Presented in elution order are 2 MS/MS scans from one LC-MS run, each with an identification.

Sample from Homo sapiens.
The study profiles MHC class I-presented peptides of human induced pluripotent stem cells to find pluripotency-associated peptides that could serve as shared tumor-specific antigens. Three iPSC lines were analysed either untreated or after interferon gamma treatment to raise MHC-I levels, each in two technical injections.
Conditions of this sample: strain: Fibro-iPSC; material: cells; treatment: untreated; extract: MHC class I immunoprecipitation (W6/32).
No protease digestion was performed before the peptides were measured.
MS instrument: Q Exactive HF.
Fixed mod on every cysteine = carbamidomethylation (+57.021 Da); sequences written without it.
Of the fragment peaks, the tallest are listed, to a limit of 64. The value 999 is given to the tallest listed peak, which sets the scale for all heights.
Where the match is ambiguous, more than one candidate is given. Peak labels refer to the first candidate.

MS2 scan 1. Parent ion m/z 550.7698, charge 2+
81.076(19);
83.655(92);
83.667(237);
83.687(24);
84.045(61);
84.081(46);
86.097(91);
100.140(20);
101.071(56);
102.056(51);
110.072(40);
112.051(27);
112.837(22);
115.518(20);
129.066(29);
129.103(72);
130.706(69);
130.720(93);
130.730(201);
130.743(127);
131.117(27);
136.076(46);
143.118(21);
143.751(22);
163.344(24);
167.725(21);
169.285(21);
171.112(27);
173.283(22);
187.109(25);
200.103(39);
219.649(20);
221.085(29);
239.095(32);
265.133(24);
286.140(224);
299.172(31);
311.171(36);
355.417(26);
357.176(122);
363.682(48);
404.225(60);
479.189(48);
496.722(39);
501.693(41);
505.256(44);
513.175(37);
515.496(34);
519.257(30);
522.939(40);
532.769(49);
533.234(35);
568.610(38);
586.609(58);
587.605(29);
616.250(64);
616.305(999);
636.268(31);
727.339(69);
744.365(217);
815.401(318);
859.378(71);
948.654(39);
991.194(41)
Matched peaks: 404.225 (y3 +QTR); 519.257 (y4 +D); 616.305 (y5 +P); 744.365 (y6 +Q); 815.401 (y7 +A); 286.140 (b3 +ADV); 357.176 (b4 +A); 727.339 (y6-NH3); 363.682 (y6-H2O 2+); 143.118 (VA-CO internal); 171.112 (VA internal); 200.103 (AQ internal); 299.172 (VAQ internal); 84.045 (imm. Q-NH3); 101.071 (imm. Q)
Likeliest peptide: ADVAQPDQTR
Posterior probability: 0.95
Modified residues: none
Organism: Homo sapiens

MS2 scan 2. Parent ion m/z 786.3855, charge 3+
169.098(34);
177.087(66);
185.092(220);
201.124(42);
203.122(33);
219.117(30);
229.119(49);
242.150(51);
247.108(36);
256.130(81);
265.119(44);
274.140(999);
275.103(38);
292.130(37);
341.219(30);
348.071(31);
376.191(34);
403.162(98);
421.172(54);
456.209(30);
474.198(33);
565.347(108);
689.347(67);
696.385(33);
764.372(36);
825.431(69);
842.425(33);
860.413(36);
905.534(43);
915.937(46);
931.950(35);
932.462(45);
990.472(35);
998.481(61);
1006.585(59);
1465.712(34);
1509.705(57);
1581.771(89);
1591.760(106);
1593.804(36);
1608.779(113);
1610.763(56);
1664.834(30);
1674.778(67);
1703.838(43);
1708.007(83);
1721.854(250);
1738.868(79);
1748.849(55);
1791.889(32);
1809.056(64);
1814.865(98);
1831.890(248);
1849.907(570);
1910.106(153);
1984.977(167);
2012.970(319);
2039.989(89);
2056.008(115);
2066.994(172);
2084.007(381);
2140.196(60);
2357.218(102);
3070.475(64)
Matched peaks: 177.087 (y2 +SA); 274.140 (y3 +P); 421.172 (b3 +EYQ); 1509.705 (b12); 1608.779 (b13 +V); 1721.854 (b14 +L); 1849.907 (b15 +Q); 2012.970 (b16 +Y); 2084.007 (b17 +A); 256.130 (y3-H2O); 860.413 (y15-H2O 2+); 275.103 (b2-H2O); 403.162 (b3-H2O); 474.198 (b4-H2O); 1591.760 (b13-NH3); 1703.838 (b14-H2O); 1831.890 (b15-H2O); 998.481 (b16-NH3 2+); 2066.994 (b17-NH3); 265.119 (a2); 1984.977 (a16); 2056.008 (a17); 169.098 (AP internal); 185.092 (PS internal); 242.150 (LQ internal); 292.130 (YQ internal); 341.219 (VLQ internal)
Likeliest peptide: EYQAKENDFDRLVLQYAPSA
Posterior probability: 0.90
Modified residues: none
Organism: Homo sapiens